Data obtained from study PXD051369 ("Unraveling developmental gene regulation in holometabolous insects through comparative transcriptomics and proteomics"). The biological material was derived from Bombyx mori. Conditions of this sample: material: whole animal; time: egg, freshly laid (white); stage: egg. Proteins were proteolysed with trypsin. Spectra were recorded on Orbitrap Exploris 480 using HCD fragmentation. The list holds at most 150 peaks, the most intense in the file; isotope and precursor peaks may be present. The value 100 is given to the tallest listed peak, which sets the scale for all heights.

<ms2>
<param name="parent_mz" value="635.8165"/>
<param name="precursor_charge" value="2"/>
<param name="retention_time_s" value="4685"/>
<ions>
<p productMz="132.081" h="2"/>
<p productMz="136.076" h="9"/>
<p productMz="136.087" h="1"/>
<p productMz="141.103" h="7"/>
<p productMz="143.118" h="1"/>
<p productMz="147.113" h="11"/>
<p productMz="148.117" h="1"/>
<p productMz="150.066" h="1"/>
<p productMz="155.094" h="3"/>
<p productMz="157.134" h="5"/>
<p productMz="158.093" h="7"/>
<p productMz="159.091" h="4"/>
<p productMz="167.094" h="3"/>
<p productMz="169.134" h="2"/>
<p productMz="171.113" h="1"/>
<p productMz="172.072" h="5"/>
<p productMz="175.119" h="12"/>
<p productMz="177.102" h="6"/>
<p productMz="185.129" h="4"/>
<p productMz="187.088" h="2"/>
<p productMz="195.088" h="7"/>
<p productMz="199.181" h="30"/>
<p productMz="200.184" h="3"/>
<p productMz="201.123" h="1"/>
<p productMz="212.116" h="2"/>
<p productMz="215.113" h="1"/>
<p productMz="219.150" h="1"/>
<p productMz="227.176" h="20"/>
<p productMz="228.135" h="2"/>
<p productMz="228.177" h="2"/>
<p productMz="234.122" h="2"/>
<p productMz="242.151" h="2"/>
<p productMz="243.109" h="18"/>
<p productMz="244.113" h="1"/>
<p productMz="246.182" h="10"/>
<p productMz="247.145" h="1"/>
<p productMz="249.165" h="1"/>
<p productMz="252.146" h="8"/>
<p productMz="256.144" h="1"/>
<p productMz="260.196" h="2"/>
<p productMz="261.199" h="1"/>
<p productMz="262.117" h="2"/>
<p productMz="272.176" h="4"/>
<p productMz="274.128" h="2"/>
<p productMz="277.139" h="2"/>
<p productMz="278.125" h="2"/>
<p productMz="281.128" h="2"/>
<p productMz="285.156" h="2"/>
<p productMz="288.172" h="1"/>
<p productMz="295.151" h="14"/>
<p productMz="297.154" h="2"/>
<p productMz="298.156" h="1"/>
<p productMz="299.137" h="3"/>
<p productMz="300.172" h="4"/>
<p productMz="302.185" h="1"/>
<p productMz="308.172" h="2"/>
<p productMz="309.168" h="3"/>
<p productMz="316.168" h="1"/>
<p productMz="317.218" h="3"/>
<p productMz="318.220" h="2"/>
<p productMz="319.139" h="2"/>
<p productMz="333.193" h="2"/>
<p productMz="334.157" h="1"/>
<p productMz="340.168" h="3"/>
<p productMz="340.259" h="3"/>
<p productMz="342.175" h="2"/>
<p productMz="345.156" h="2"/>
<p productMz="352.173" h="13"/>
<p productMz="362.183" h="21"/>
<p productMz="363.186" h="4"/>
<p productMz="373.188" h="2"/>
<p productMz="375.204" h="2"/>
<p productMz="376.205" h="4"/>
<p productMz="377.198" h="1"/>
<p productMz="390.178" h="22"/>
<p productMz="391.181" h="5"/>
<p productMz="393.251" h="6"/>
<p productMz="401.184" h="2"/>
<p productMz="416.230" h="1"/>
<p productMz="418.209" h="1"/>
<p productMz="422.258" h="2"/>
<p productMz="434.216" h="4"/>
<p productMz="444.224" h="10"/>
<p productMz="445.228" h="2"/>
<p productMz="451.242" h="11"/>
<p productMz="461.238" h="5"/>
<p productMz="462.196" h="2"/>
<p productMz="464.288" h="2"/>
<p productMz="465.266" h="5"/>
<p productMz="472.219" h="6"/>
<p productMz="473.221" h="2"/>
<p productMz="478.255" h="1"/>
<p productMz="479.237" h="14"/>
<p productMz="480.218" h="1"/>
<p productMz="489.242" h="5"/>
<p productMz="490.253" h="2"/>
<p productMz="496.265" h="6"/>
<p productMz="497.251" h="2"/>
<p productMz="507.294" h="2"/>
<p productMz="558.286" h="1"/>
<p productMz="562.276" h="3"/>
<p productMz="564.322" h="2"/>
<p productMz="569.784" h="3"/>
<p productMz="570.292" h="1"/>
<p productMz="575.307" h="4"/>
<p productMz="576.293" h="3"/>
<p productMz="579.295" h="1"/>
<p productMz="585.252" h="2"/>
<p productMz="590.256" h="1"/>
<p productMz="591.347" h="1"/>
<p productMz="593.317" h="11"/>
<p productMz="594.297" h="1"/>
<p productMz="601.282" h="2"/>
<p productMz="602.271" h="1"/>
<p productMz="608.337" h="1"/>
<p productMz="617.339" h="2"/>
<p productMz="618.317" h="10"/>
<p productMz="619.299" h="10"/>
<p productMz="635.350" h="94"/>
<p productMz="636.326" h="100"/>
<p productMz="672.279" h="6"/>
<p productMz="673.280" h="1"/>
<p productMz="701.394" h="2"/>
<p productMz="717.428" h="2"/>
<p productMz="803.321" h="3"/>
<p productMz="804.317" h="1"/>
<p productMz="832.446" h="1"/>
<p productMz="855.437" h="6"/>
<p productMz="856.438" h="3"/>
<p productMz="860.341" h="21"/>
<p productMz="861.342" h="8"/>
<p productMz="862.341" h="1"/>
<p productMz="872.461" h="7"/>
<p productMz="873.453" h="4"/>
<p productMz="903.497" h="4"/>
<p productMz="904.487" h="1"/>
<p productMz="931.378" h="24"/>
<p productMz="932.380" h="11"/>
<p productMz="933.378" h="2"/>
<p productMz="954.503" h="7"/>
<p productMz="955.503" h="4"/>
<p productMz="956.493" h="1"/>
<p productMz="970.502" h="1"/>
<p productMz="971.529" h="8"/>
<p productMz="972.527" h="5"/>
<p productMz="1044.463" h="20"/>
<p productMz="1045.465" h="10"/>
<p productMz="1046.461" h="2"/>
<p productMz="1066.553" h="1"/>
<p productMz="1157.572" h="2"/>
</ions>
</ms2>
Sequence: LIIAGMSC(cam)YSR
ID confidence: 99%
Alternative assignments: none close
Monoisotopic mass: 1269.6210 Da | Mass error: -2.0 ppm | Explained intensity: 23% | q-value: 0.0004 | Protein: Serine hydroxymethyltransferase (692975, Q2F5L3) | Residues: 181-191 | Taxon: Bombyx mori
Annotated peaks:
175.119  y1+ +R
585.252  y4+ +C(cam)YS
672.279  y5+ +S
803.321  y6+ +M
860.341  y7+ +G
931.378  y8+ +A
1044.463  y9+ +I
227.176  b2+ +LI
340.259  b3+ +I
158.093  y1-NH3+
199.181  a2+
242.151  IAG internal
373.188  IAGM internal
136.076  imm(Y)
200.184  a2+ isotope
228.177  b2+ isotope
673.280  y5+ isotope
861.342  y7+ isotope
862.341  y7+ 2nd isotope
932.380  y8+ isotope
933.378  y8+ 2nd isotope
1045.465  y9+ isotope
1046.461  y9+ 2nd isotope